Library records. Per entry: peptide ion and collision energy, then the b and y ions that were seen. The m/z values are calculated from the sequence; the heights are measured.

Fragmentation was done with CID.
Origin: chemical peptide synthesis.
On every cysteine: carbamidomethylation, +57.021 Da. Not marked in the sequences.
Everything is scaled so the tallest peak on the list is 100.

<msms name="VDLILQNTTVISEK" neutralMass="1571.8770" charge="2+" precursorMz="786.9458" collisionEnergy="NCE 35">
<mz>777.4352 1132.6208 1019.5367 891.4782 1210.7042 363.1874 679.8981 476.2715 682.4134 441.2708 328.1867 554.3548 1097.6201 676.3876 1245.7048 575.3399 737.4116 796.4564 389.2213 897.5040 623.3561 998.5517 1297.7362 1426.7788 566.8140 276.1554 446.2427 510.2720 1358.7889</mz>
<intensity>100 69 54 48 32 28 26 25 22 20 15 15 13 11 11 9 8 7 5 5 4 4 4 4 3 2 2 2 2</intensity>
<ion>"y(7)" "y(10)" "y(9)" "y(8)" "b(11)" "y(3)" "y(12)++" "y(4)" "b(6)" "b(4)" "b(3)" "b(5)" "b(10)" "y(6)" "y(11)" "y(5)" "y(13)++" "b(7)" "y(7)++" "b(8)" "y(11)++" "b(9)" "b(12)" "b(13)" "y(10)++" "y(2)" "y(8)++" "y(9)++" "y(12)"</ion>
</msms>

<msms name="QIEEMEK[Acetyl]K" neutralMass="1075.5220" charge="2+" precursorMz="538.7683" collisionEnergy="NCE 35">
<mz>577.3014 446.2609 706.3440 835.3866 317.2183 418.1969 353.6756 242.1499 760.3182 465.7155 930.4237 631.2756 371.1925 500.2351 474.7390 948.4706 289.1544</mz>
<intensity>100 77 65 64 44 36 29 14 9 7 7 5 4 4 3 3 2</intensity>
<ion>"y(4)" "y(3)" "y(5)" "y(6)" "y(2)" "y(6)++" "y(5)++" "b(2)" "b(6)" "b(7)++" "b(7)" "b(5)" "b(3)" "b(4)" "y(7)++" "y(7)" "y(4)++"</ion>
</msms>

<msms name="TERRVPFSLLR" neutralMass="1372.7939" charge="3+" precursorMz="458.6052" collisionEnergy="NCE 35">
<mz>443.7483 488.3191 543.8063 600.3484 732.4403 272.1535 175.1190 635.3875 401.2871 366.7238 487.2643 494.3085 288.2030 321.6877 387.1987 831.5087</mz>
<intensity>100 24 23 18 15 14 9 9 6 5 4 4 3 2 2 2</intensity>
<ion>"b(7)++" "y(4)" "b(9)++" "b(10)++" "y(6)" "b(4)++" "y(1)" "y(5)" "y(3)" "y(6)++" "b(8)++" "y(8)++" "y(2)" "b(5)++" "b(3)" "y(7)"</ion>
</msms>